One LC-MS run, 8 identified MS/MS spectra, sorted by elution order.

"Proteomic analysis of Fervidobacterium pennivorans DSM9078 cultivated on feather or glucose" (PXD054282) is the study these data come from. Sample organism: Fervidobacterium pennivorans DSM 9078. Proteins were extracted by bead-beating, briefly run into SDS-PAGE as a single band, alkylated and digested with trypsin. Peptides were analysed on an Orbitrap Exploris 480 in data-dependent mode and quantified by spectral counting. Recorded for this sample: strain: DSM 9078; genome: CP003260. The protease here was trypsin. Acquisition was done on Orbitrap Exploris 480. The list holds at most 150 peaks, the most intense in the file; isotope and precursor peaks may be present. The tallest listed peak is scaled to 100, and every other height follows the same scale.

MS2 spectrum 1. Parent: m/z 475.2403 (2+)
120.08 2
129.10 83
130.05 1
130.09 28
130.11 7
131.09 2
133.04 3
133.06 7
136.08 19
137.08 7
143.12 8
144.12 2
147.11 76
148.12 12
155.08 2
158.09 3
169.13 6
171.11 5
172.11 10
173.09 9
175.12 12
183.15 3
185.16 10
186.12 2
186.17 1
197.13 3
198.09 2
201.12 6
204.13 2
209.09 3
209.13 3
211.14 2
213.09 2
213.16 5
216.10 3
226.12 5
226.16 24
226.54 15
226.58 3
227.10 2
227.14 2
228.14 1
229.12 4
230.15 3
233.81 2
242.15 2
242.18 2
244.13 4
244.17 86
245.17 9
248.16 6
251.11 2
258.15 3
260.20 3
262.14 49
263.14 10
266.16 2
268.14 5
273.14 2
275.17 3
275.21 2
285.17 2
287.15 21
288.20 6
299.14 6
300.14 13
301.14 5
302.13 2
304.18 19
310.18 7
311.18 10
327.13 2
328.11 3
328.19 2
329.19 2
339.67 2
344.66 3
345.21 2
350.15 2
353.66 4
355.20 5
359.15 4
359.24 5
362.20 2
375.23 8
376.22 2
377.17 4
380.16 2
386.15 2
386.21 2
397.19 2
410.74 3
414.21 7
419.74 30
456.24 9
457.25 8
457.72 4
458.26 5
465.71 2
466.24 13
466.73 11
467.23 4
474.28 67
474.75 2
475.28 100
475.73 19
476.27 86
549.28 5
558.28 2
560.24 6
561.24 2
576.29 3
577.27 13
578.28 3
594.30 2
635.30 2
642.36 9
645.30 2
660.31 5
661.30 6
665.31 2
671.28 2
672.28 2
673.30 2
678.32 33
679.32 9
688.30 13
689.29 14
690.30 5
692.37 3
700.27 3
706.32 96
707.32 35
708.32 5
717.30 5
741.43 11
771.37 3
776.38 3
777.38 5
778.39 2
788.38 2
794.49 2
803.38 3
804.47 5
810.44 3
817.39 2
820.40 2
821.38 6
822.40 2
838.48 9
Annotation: 147.11 y1, 244.17 y2, 665.31 y5, 285.17 b2, 414.21 b3, 577.27 b4, 706.32 b5, 353.66 b5^2, 129.10 y1-H2O, 130.09 y1-NH3, 226.16 y2-H2O, 227.14 y2-NH3, 355.20 y3-H2O, 268.14 b2-NH3, 397.19 b3-NH3, 688.30 b5-H2O, 689.29 b5-NH3, 344.66 b5-H2O^2, 386.21 a3, 549.28 a4, 678.32 a5, 466.24 p-H2O^2, 466.73 p-NH3^2, 136.08 imm Y, 130.11 y1-H2O M+1, 131.09 y1-NH3 M+1, 148.12 y1 M+1, 245.17 y2 M+1, 467.23 p-NH3^2 M+1, 578.28 b4 M+1, 679.32 a5 M+1, 690.30 b5-NH3 M+1, 707.32 b5 M+1, 708.32 b5 M+2
Hits: {"QREYEPK": "good, 95%"}
Mods: none
Molecular formula: C41H64N12O14
Precursor error: -0.5 ppm
Protein: DUF4899 domain-containing protein (Ferpe_0066, H9U9N5)

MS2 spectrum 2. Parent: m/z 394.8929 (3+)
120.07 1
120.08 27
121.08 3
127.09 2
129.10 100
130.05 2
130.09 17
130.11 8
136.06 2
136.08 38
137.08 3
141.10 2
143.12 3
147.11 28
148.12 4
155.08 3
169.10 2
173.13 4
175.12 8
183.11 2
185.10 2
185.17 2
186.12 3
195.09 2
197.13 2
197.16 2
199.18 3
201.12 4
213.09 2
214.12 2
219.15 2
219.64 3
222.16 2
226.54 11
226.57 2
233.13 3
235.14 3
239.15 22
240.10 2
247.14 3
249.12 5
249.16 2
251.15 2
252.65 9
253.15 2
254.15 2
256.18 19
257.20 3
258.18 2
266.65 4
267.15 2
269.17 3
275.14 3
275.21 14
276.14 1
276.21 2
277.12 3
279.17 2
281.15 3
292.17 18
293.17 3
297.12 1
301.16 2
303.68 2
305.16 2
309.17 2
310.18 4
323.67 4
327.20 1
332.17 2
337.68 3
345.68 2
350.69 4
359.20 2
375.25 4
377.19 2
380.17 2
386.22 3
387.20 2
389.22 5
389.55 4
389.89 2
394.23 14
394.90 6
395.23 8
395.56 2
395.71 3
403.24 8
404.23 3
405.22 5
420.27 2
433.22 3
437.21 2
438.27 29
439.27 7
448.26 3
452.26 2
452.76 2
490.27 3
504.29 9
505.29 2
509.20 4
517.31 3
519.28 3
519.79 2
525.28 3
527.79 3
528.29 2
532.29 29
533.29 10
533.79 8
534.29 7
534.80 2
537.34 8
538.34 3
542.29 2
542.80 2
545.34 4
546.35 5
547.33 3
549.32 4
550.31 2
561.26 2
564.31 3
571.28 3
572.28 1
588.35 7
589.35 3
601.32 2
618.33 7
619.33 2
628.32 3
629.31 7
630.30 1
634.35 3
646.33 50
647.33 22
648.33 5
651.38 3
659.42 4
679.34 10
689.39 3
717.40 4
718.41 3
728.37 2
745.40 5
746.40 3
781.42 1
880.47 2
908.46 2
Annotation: 147.11 y1, 275.21 y2, 438.27 y3, 219.64 y3^2, 537.34 y4, 269.17 y4^2, 651.38 y5, 256.18 b2, 403.24 b3, 532.29 b4, 266.65 b4^2, 646.33 b5, 323.67 b5^2, 745.40 b6, 908.46 b7, 129.10 y1-H2O, 130.09 y1-NH3, 257.20 y2-H2O, 258.18 y2-NH3, 634.35 y5-NH3, 239.15 b2-NH3, 120.08 b2-NH3^2, 386.22 b3-NH3, 628.32 b5-H2O, 728.37 b6-NH3, 375.25 a3, 504.29 a4, 618.33 a5, 717.40 a6, 389.22 p-NH3^3, 394.90 p^3, 186.12 int. NV-CO, 214.12 int. NV, 249.12 int. FE-CO, 277.12 int. FE, 292.17 int. YK, 136.08 imm Y, 130.11 y1-H2O M+1, 137.08 imm Y M+1, 148.12 y1 M+1, 267.15 b4^2 M+1, 276.21 y2 M+1, 293.17 int. YK M+1, 439.27 y3 M+1, 505.29 a4 M+1, 533.29 b4 M+1, 534.29 b4 M+2, 538.34 y4 M+1, 619.33 a5 M+1, 647.33 b5 M+1, 648.33 b5 M+2, 718.41 a6 M+1, 746.40 b6 M+1
Hits: {"VRFENVYKK": "firm, 99%"}
Mods: none
Molecular formula: C55H87N15O14
Precursor error: +1.0 ppm
Protein: Na+/melibiose symporter-like transporter (Ferpe_0832, H9UBQ5)

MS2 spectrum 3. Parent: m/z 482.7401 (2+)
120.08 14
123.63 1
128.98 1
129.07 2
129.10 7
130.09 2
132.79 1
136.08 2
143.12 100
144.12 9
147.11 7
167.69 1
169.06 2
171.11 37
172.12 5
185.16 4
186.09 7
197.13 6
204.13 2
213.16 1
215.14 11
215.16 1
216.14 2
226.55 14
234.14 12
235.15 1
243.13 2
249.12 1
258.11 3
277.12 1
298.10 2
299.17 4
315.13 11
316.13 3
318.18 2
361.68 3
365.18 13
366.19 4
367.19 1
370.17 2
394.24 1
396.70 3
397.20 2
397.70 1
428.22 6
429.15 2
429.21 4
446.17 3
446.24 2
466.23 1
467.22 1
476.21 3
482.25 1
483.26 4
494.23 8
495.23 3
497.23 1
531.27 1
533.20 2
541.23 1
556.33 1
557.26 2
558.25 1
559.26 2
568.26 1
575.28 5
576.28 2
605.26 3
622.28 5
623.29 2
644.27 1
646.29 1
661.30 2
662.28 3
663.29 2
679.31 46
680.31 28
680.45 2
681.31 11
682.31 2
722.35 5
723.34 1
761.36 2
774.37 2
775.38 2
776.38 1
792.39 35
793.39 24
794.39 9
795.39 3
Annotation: 147.11 y1, 204.13 y2, 318.18 y3, 446.24 y4, 575.28 y5, 722.35 y6, 361.68 y6^2, 243.13 b2, 129.10 y1-H2O, 130.09 y1-NH3, 429.21 y4-NH3, 557.26 y5-H2O, 558.25 y5-NH3, 215.14 a2, 120.08 imm F, 576.28 y5 M+1
Hits: {"EIFEQNGK": "good, 90%"}
Mods: none
Molecular formula: C42H65N11O15
Precursor error: -0.5 ppm
Protein: DNA replication and repair protein RadC (Ferpe_0598, H9UB35)

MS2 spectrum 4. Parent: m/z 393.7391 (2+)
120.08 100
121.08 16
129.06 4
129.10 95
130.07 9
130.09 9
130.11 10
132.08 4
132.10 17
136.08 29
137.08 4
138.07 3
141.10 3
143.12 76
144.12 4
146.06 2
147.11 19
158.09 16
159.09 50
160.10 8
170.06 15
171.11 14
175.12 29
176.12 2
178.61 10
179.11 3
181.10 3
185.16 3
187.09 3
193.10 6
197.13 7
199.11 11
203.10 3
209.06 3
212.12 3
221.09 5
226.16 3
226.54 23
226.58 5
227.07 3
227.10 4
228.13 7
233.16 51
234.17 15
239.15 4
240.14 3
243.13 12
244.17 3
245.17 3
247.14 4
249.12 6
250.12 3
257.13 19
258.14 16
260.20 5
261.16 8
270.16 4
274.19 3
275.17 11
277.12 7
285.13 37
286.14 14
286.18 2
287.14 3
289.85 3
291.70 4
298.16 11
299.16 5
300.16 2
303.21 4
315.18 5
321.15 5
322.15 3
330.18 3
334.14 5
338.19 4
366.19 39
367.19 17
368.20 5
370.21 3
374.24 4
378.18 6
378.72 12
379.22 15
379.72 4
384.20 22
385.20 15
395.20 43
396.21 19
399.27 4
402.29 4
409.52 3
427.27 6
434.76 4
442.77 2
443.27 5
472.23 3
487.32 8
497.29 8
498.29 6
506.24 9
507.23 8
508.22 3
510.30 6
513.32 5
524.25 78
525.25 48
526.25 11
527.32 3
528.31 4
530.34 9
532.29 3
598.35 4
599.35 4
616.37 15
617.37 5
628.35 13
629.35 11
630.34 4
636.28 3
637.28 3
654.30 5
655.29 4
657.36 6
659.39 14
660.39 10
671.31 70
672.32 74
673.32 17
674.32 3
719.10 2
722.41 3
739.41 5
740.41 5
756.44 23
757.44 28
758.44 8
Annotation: 147.11 y1, 275.17 y2, 374.24 y3, 487.32 y4, 244.17 y4^2, 616.37 y5, 171.11 b2, 300.16 b3, 129.10 y1-H2O, 130.09 y1-NH3, 258.14 y2-NH3, 598.35 y5-H2O, 143.12 a2, 130.11 y1-H2O M+1, 144.12 a2 M+1, 617.37 y5 M+1
Hits: {"GLELVQK": "good, 90%"}
Mods: none
Molecular formula: C35H63N9O11
Precursor error: -1.3 ppm
Protein: Alanine--tRNA ligase (alaS, H9U9P0)

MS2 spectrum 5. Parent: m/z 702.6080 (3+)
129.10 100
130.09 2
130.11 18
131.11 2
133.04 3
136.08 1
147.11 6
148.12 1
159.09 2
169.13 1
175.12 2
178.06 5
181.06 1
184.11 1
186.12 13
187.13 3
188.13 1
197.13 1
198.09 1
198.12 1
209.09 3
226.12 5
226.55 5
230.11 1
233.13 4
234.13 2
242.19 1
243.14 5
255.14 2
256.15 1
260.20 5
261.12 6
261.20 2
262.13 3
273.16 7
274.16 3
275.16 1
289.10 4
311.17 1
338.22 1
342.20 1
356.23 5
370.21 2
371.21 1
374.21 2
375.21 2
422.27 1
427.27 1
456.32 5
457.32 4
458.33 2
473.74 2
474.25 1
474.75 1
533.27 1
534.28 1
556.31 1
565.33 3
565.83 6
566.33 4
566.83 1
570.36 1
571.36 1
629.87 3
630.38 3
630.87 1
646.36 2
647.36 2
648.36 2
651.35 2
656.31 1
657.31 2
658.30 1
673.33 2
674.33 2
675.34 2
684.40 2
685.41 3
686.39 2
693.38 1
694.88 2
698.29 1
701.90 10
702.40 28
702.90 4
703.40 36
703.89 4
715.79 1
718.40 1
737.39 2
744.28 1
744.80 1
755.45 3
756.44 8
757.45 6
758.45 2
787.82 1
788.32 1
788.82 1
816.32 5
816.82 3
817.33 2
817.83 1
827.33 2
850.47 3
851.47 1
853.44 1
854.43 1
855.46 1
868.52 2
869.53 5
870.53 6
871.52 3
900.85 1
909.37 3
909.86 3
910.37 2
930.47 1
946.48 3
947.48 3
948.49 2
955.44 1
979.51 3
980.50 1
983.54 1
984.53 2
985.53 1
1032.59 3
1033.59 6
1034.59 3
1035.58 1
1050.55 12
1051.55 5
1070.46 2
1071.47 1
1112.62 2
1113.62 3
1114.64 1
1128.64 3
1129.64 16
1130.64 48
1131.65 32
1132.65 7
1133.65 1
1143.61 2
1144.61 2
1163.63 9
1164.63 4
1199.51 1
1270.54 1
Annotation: 175.12 y1, 226.12 y3^2, 698.29 y5, 827.33 y6, 955.44 y7, 1070.46 y8, 1199.51 y9, 1270.54 y10, 715.79 y11^2, 787.82 y13^2, 816.32 y14^2, 909.37 y15^2, 289.10 b2, 261.12 y4-NH3^2, 900.85 y15-NH3^2, 133.04 a1, 159.09 imm W, 788.32 y13^2 M+1, 788.82 y13^2 M+2, 816.82 y14^2 M+1, 817.33 y14^2 M+2, 817.83 y14^2 M+3, 909.86 y15^2 M+1, 910.37 y15^2 M+2, 1071.47 y8 M+1
Hits: {"C[+57.0215]QWGSGC[+57.0215]AEDKEC[+57.0215]SFER": "good, 90%"}
Mods: carbamidomethylation on C1, carbamidomethylation on C7 and carbamidomethylation on C13
Molecular formula: C84H124N26O32S3
Precursor error: -0.7 ppm
Protein: Hydrolase or acyltransferase of alpha/beta superfamily (Ferpe_1695, H9UE10)

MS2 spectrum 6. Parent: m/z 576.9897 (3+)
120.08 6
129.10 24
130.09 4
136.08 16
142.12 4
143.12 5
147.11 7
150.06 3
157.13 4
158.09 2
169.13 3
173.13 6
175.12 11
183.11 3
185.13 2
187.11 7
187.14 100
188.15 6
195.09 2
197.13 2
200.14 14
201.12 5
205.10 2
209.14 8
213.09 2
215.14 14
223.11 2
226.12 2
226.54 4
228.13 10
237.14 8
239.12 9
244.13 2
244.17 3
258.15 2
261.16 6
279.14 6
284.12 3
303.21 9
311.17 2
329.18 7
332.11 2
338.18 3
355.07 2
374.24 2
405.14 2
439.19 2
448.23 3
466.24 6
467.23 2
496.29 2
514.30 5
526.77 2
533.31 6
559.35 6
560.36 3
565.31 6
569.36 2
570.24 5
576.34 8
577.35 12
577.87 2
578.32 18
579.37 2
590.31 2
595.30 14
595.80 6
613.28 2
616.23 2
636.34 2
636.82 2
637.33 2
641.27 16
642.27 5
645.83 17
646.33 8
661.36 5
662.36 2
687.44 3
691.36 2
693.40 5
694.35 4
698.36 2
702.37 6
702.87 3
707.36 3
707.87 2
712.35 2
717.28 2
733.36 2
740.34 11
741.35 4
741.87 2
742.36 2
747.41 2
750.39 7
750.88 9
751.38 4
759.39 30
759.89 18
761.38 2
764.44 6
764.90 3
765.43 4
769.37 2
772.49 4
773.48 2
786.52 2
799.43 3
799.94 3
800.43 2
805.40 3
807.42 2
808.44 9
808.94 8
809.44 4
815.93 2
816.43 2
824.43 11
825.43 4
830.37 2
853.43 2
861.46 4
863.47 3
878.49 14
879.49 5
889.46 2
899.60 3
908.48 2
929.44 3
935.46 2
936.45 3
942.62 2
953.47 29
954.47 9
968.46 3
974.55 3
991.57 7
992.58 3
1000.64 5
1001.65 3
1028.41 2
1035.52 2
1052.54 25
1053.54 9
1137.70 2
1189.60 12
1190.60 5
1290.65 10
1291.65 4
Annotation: 147.11 y1, 559.35 y5, 687.44 y6, 899.60 y8, 1000.64 y9, 1137.70 y10, 569.36 y10^2, 808.44 y14^2, 201.12 b2, 830.37 b7, 129.10 y1-H2O, 130.09 y1-NH3, 799.43 y14-H2O^2, 183.11 b2-H2O, 173.13 a2, 120.08 imm F, 560.36 y5 M+1, 799.94 y14-H2O^2 M+1, 800.43 y14-H2O^2 M+2, 808.94 y14^2 M+1, 809.44 y14^2 M+2, 1001.65 y9 M+1
Hits: {"ISDEFHTLVKPTTLK": "good, 90%"}
Mods: none
Molecular formula: C79H129N19O24
Precursor error: +0.9 ppm
Protein: DNA polymerase III PolC-type (polC, H9UEM6)
Probable second peptide in the scan: HVSDMAVLNANYLRK, charge 3, m/z 577.64; its peaks: 237.14 b2, 303.21 y2, 570.24 b5, 579.37 y4, 641.27 b6, 693.40 y5, 740.34 b7, 764.44 y6, 853.43 b8, 878.49 y7, 991.57 y8

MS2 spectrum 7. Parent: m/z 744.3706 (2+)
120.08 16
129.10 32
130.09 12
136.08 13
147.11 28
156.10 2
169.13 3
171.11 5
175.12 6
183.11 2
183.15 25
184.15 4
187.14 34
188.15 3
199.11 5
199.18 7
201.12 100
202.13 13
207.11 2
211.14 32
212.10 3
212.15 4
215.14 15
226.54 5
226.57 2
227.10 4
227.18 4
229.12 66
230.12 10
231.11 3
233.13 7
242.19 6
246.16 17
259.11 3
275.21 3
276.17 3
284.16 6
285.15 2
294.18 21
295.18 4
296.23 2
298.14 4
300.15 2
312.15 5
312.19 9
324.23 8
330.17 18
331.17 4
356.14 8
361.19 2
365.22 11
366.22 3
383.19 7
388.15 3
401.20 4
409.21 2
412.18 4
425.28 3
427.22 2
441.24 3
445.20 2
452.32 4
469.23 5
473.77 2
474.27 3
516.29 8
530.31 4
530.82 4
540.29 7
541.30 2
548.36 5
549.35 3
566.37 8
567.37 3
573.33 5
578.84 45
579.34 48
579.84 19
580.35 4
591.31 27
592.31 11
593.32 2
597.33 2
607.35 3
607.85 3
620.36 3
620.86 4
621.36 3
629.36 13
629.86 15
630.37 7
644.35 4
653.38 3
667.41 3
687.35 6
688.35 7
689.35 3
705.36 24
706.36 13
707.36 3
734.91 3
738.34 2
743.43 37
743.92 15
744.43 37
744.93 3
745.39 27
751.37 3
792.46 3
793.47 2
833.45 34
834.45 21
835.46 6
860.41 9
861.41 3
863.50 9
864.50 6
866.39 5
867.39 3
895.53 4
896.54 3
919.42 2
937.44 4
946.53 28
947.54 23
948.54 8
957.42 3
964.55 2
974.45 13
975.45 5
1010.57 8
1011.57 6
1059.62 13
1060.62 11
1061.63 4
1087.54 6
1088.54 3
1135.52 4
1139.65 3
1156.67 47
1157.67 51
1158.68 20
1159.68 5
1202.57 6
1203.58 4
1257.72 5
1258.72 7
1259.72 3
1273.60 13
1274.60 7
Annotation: 175.12 y1, 246.16 y2, 361.19 y3, 573.33 y5, 860.41 y8, 974.45 y9, 1087.54 y10, 1202.57 y11, 1273.60 y12, 215.14 b2, 401.20 b4, 957.42 y9-NH3, 383.19 b4-H2O, 187.14 a2, 188.15 a2 M+1, 861.41 y8 M+1, 1088.54 y10 M+1, 1203.58 y11 M+1, 1274.60 y12 M+1
Hits: {"TIADLNGDDIVDAR": "good, 90%"}
Mods: none
Molecular formula: C61H102N18O25
Precursor error: +0.2 ppm
Protein: Mg chelatase-related protein (Ferpe_0865, H9UBT6)

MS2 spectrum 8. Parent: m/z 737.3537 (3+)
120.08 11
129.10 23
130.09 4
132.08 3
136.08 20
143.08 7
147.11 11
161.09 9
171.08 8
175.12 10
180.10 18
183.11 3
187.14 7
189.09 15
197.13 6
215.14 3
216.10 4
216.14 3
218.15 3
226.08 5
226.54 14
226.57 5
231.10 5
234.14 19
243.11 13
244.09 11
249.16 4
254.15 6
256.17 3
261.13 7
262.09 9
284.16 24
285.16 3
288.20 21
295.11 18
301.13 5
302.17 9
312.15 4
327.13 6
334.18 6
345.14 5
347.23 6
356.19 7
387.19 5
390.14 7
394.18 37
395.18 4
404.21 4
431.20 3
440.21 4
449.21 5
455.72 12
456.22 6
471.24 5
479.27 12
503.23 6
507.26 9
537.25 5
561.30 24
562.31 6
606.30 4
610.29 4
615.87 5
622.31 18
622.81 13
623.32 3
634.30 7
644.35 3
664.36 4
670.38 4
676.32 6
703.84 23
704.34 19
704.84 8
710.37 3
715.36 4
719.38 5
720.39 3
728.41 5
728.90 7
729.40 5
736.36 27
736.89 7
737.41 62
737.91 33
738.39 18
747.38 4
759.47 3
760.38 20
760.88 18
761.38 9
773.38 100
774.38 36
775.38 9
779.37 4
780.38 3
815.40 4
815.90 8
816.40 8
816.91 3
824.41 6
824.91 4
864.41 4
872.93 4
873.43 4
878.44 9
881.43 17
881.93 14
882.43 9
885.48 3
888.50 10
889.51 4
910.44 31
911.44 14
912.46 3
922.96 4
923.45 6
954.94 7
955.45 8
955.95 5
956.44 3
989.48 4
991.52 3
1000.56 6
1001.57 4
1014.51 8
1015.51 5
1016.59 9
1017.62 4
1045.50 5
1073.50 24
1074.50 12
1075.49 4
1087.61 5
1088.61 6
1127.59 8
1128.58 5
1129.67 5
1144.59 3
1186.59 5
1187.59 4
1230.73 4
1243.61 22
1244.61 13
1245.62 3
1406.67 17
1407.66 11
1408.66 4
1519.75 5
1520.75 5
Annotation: 175.12 y1, 288.20 y2, 561.30 y5, 676.32 y6, 773.38 y7, 387.19 y7^2, 910.44 y8, 455.72 y8^2, 1073.50 y9, 537.25 y9^2, 1186.59 y10, 1243.61 y11, 622.31 y11^2, 1406.67 y12, 703.84 y12^2, 1519.75 y13, 760.38 y13^2, 824.41 y14^2, 881.43 y15^2, 954.94 y16^2, 189.09 b2, 302.17 b3, 449.21 b4, 815.40 y14-H2O^2, 815.90 y14-NH3^2, 171.08 b2-H2O, 284.16 b3-H2O, 161.09 a2, 187.14 int. TL-CO, 197.13 int. TL-H2O, 215.14 int. TL, 243.11 int. NQ, 261.13 int. LM[+15.9949], 262.09 int. M[+15.9949]N, 301.13 int. YH, 334.18 int. LYG, 356.19 int. NQL, 390.14 int. M[+15.9949]NQ, 471.24 int. GLYH, 503.23 int. LM[+15.9949]NQ, 136.08 imm Y, 285.16 b3-H2O M+1, 456.22 y8^2 M+1, 562.31 y5 M+1, 622.81 y11^2 M+1, 704.34 y12^2 M+1, 704.84 y12^2 M+2, 760.88 y13^2 M+1, 761.38 y13^2 M+2, 774.38 y7 M+1, 775.38 y7 M+2, 816.40 y14-NH3^2 M+1, 816.91 y14-NH3^2 M+2, 824.91 y14^2 M+1, 881.93 y15^2 M+1, 882.43 y15^2 M+2, 911.44 y8 M+1, 955.45 y16^2 M+1, 955.95 y16^2 M+2, 956.44 y16^2 M+3, 1074.50 y9 M+1, 1187.59 y10 M+1, 1244.61 y11 M+1, 1245.62 y11 M+2, 1407.66 y12 M+1, 1408.66 y12 M+2, 1520.75 y13 M+1
Hits: {"STLM[+15.9949]NQLYGLYHPDSGEIR": "firm, 99%"}
Mods: oxidation on M4
Molecular formula: C96H148N26O32S
Precursor error: -3.7 ppm
Protein: ATPase component of uncharacterized ABC-type transporter (Ferpe_0005, H9U9H5)